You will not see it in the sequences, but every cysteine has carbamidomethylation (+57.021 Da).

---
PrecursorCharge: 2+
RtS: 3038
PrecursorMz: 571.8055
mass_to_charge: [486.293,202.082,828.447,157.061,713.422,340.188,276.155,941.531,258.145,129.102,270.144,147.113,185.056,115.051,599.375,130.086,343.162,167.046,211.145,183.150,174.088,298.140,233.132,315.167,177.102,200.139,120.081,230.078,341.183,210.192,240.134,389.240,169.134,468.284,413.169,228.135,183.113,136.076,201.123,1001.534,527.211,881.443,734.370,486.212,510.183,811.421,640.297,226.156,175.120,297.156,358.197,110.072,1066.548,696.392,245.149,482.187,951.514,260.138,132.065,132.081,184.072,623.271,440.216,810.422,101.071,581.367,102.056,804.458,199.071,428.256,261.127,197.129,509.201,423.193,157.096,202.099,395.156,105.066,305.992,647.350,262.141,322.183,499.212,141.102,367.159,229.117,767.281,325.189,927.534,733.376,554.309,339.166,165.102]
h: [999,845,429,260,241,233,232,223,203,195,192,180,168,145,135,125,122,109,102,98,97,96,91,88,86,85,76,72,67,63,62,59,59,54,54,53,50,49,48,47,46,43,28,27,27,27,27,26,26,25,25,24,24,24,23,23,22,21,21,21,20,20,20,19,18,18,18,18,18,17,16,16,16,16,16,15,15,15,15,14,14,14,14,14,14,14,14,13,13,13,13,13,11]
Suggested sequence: SNLDNLPIEK, near certain, 99%
PTMs: none
Formula: C49H83N13O18
Mass error: -1.3 ppm
Bond coverage: 8 of 9
Species: Clostridioides difficile
Measured neutral mass: 1141.596 Da
Fragment matches: [(147.113, "y1"), (276.155, "y2"), (389.240, "y3"), (486.293, "y4"), (599.375, "y5"), (713.422, "y6"), (828.447, "y7"), (941.531, "y8"), (202.082, "b2"), (315.167, "b3"), (129.102, "y1-H2O"), (130.086, "y1-NH3"), (258.145, "y2-H2O"), (468.284, "y4-H2O"), (581.367, "y5-H2O"), (696.392, "y6-NH3"), (811.421, "y7-NH3"), (184.072, "b2-H2O"), (185.056, "b2-NH3"), (297.156, "b3-H2O"), (298.140, "b3-NH3"), (413.169, "b4-NH3"), (527.211, "b5-NH3"), (640.297, "b6-NH3"), (174.088, "a2"), (183.150, "internal-LP-CO"), (200.139, "internal-NL-CO"), (201.123, "internal-LD-CO"), (211.145, "internal-LP"), (228.135, "internal-NL"), (229.117, "internal-LD"), (230.078, "internal-DN"), (325.189, "internal-NLP"), (340.188, "internal-PIE"), (343.162, "internal-NLD"), (440.216, "internal-DNLP"), (102.056, "Imm-E")]

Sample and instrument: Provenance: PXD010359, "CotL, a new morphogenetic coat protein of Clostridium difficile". The sample was obtained from Clostridioides difficile 630. Experimental condition: strain: 630; material: spores; extract: total spore proteins, urea 8 M. Proteolysis was carried out with trypsin. Fragmentation by HCD; spectra measured on Q Exactive HF.